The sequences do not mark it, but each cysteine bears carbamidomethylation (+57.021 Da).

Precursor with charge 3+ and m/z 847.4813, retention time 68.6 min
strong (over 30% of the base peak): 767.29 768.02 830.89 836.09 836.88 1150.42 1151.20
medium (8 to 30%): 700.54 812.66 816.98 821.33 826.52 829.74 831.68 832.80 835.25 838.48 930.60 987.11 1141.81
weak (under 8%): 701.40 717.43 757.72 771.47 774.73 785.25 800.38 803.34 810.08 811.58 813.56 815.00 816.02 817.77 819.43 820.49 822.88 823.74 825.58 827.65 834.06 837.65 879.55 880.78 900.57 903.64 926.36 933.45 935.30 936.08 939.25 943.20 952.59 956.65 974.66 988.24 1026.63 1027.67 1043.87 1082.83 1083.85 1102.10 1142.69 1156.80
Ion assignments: 700.54 y11++, 767.29 y19+++, 830.89 y13++, 879.55 y7, 1150.42 y19++
Best match: LKPGLEKDFLPLYFGWFLTKK
Probability: 0.90
Calculated mass: 2539.4243 Da
Explained intensity: 33%
Bonds covered: 4 of 20
Species: Mus musculus
Neutral mass: 2539.422 Da
Stretches of unproven order: L1-K2, P3-D8, F9-L10, P11-F14, G15-K21

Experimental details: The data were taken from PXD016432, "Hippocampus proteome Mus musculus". Derived from Mus musculus. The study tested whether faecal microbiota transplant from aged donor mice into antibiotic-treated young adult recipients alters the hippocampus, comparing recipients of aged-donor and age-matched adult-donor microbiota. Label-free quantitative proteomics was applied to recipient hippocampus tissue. Enzyme used for proteolysis: trypsin. Measured on Orbitrap Fusion ETD (CID). Fragment masses are of low resolution, good to about 0.5 m/z.